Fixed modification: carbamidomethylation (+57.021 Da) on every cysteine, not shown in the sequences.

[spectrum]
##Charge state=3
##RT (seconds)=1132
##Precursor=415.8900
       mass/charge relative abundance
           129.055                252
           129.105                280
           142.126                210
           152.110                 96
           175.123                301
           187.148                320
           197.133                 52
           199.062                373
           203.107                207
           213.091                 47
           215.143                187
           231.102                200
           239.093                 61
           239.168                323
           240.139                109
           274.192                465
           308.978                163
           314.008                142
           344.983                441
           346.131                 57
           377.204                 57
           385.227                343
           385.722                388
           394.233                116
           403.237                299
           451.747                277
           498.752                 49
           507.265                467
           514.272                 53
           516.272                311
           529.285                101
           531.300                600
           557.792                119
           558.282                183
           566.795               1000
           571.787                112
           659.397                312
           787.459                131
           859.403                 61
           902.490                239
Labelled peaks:
mz,ion
175.123,y1
274.192,y2
403.237,y3
531.300,y4
659.397,y5
787.459,y6
394.233,y6^2
902.490,y7
451.747,y7^2
516.272,y8^2
566.795,y9^2
215.143,b2
385.227,y3-H2O
514.272,y4-NH3
385.722,y6-NH3^2
507.265,y8-H2O^2
557.792,y9-H2O^2
558.282,y9-NH3^2
197.133,b2-H2O
187.148,a2
Likeliest peptide: LTEDQKQEVR
Confidence in the match: very strong, 99%
Modifications: none
Organism: Homo sapiens
Precursor neutral mass: 1244.648 Da
Residues whose order the peaks leave open: none

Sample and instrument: Source species: Homo sapiens. Precursors were fragmented using HCD.